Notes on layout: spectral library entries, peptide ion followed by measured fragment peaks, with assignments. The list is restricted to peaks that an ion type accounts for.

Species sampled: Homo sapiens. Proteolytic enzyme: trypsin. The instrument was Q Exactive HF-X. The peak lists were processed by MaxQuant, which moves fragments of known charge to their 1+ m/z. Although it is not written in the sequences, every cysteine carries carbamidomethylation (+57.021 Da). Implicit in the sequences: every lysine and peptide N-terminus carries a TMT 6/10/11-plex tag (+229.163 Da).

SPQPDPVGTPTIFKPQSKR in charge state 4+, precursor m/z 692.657
112.087 4 imm. R-17
120.081 5 imm. F
175.119 14 y(1)
230.170 100 cleaved tag
254.150 8 int PVG
289.208 6 a(1)
317.203 29 b(1)
386.259 6 a(2)
514.319 11 a(3)
542.314 69 b(3)
754.394 45 b(5)
827.494 6 y(5)-17
844.520 17 y(5)
1348.847 9 y(7)
1562.979 6 y(9)
1660.033 44 y(10)
1818.101 11 y(12)
How sure: secure